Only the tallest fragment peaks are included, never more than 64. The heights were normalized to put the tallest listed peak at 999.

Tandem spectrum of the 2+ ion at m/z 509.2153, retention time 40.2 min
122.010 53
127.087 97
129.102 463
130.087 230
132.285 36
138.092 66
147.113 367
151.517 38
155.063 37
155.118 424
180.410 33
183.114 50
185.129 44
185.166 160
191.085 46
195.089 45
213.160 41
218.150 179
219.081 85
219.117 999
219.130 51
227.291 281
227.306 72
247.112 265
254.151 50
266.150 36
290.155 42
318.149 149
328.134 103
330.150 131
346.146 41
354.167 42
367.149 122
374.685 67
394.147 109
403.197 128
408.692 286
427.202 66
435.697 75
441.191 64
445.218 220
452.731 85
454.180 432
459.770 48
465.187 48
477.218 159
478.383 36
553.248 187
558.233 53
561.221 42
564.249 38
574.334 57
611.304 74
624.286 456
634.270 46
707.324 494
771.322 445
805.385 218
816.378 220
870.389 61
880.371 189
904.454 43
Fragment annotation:
| m/z | ion |
|---|---|
| 147.113 | y1 +K |
| 218.150 | y2 +A |
| 367.149 | y3 +C[Methylthio] |
| 454.180 | y4 +S |
| 553.248 | y5 +V |
| 624.286 | y6 +A |
| 771.322 | y7 +M[Oxidation] |
| 870.389 | y8 +V |
| 435.697 | y8++ |
| 247.112 | b2 +M[Oxidation]V |
| 394.147 | b3 +M[Oxidation] |
| 465.187 | b4 +A |
| 564.249 | b5 +V |
| 129.102 | y1-H2O |
| 130.087 | y1-NH3 |
| 219.081 | y4-NH3++ |
| 707.324 | y7-CH4SO |
| 183.114 | b2-CH4SO |
| 330.150 | b3-CH4SO |
| 219.117 | a2 |
| 477.218 | p-CH4SO++ |
| 318.149 | internal VM[Oxidation]A |
Top candidate: M[Oxidation]VM[Oxidation]AVSC[Methylthio]AK 99%
Formula: C39H72N10O13S4 | Error: -0.3 ppm | Share of listed intensity explained: 59% | Backbone bonds with an ion: 8 of 8 | Neutral mass: 1016.416 Da

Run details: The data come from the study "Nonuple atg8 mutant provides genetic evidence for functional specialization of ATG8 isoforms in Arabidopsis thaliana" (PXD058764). Origin (species): Arabidopsis thaliana. The study tests whether the nine ATG8 isoforms of Arabidopsis thaliana have specialised functions, using a nonuple atg8 mutant complemented with single isoforms. Proximity labelling proteomics (TurboID fused to ATG8A or ATG8H, with TurboID alone as control) in seedlings under nitrogen starvation or control medium identifies isoform-specific interactors. Sample details: strain: Col-0; material: seedlings, 7-day-old; extract: streptavidin pull-down of biotinylated proteins, on-bead trypsin digest. Proteins were proteolysed with trypsin. Spectra were acquired by HCD fragmentation; the instrument was Orbitrap Exploris 480.